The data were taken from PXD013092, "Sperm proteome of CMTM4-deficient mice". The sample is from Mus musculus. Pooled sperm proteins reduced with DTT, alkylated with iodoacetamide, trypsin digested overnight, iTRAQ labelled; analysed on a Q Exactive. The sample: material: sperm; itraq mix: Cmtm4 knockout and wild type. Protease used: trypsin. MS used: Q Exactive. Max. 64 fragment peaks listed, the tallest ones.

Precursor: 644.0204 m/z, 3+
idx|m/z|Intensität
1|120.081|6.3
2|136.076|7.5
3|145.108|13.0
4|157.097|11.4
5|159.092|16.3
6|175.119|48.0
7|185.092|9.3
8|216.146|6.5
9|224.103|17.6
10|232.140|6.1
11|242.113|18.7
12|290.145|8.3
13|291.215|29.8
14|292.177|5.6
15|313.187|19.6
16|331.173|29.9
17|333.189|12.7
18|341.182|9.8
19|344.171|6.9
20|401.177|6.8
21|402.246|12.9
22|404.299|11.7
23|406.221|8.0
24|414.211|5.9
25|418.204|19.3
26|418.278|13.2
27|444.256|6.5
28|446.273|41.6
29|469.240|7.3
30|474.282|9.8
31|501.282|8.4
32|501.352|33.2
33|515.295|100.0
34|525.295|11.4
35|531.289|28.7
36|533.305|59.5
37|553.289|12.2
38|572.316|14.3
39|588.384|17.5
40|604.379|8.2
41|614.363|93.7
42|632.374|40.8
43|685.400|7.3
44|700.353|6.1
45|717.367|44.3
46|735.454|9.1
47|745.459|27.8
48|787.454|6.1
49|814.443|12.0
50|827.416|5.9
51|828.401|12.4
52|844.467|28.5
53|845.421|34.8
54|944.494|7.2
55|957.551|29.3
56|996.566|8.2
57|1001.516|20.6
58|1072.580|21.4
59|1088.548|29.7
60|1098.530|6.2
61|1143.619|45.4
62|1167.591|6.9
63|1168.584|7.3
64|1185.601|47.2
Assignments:
y1	175.119
y2	290.145
y3	418.204
y4	531.289
y5	717.367
y6	845.421
y7	944.494
y8	1001.516
y9	1088.548
y10	1185.601
b1	232.140
b2	333.189
b3	446.273
b4	533.305
b5	632.374
b6	745.459
y3-NH3	401.177
y6-H2O	827.416
y6-NH3	828.401
y6-H2O++	414.211
y10-H2O	1167.591
y10-NH3	1168.584
b4-H2O	515.295
b5-H2O	614.363
a3	418.278
a5	604.379
int. GV	157.097
int. PS	185.092
int. PSG-H2O	224.103
int. PSG	242.113
int. PSGV	341.182
int. PSGVQ	469.240
W immonium	159.092
cleaved tag	145.108
Peptide matches:
#1 [+144.1021]-STLSVIPSGVQWIQDR, 0.99
Modified residues: an iTRAQ 4-plex tag on the N-terminus
Formula: C83[13C]3H140N23[15N]O26
Theoretical neutral mass: 1929.0442 Da
Precursor error: -2.5 ppm
Backbone bonds with an ion: 15 of 15
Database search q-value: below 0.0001
Protein: Sulfide:quinone oxidoreductase, mitochondrial (Sqor, Q9R112)
Position in protein: 102-117
Neutral mass: 1929.039 Da
Order taken from the database: none